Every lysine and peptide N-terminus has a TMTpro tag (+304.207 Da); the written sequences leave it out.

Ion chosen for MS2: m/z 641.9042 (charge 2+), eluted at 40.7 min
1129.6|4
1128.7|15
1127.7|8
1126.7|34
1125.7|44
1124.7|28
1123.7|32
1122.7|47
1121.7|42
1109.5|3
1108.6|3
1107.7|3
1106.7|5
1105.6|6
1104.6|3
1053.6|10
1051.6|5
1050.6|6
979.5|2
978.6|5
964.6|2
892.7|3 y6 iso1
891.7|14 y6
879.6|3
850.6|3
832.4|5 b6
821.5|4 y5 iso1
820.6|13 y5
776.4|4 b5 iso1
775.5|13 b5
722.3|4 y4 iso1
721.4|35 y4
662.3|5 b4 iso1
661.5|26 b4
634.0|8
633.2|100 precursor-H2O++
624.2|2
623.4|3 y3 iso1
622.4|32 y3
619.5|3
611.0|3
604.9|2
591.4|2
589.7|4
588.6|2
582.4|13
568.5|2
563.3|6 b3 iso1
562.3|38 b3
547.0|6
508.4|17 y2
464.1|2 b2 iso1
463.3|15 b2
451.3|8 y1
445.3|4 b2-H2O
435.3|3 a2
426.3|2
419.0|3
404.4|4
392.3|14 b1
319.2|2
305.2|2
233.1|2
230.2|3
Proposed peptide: SAVVNGK
ID confidence: 99%
Molecular formula: C44[13C]14H101N11[15N]4O16 | Mass error: +2.9 ppm | Intensity explained: 49% | Bond coverage: 6 of 6 | Stretches of unproven order: none

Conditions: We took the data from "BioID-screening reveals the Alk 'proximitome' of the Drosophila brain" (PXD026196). The sample material stems from Drosophila melanogaster. The sample: material: larval brain; extract: streptavidin pull-down of biotinylated proteins. Protein digestion was performed with trypsin. The measurements used Orbitrap Fusion Lumos as the mass spectrometer and CID for fragmentation. The fragment scans are low resolution (about ±0.5 m/z).